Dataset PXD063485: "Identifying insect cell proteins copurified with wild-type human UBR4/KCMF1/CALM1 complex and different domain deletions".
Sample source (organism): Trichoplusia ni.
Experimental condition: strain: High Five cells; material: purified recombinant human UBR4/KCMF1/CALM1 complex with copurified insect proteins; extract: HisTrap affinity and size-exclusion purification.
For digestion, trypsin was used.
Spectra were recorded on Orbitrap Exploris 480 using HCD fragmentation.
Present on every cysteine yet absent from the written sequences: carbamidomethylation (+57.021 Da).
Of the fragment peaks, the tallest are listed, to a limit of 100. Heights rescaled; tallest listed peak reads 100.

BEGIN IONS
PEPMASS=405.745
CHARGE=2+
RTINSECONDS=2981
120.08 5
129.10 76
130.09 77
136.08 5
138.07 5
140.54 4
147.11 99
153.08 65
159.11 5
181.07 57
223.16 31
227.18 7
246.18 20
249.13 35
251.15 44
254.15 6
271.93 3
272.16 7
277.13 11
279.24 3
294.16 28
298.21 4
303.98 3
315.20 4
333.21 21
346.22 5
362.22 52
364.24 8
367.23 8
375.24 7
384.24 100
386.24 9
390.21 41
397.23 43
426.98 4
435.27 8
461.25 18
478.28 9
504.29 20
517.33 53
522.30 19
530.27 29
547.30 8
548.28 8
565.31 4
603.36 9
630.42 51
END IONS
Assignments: [(147.11, "y1 +K"), (246.18, "y2 +V"), (333.21, "y3 +S"), (517.33, "y5 +LA"), (630.42, "y6 +L"), (181.07, "b1 +[+43.0058]-H"), (294.16, "b2 +L"), (478.28, "b4 +LA"), (565.31, "b5 +S"), (129.10, "y1-H2O"), (130.09, "y1-NH3"), (315.20, "y3-H2O"), (386.24, "y4-H2O"), (547.30, "b5-H2O"), (153.08, "a1"), (397.23, "p-NH3++"), (227.18, "internal LL"), (254.15, "internal LAS-H2O"), (272.16, "internal LAS"), (298.21, "internal LLA")]
Best candidate: [+43.0058]-HLLASVK (prob. 0.90)
PTMs: carbamylation on the N-terminus | Chemical formula: C36H63N11O10 | Matched intensity: 57% | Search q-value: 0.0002 | Protein match: 116 kDa U5 small nuclear ribonucleoprotein component (LOC113494621, A0A7E5VKK1) | Neutral mass: 809.475 Da | Order not fixed by the main ion series: L3-A4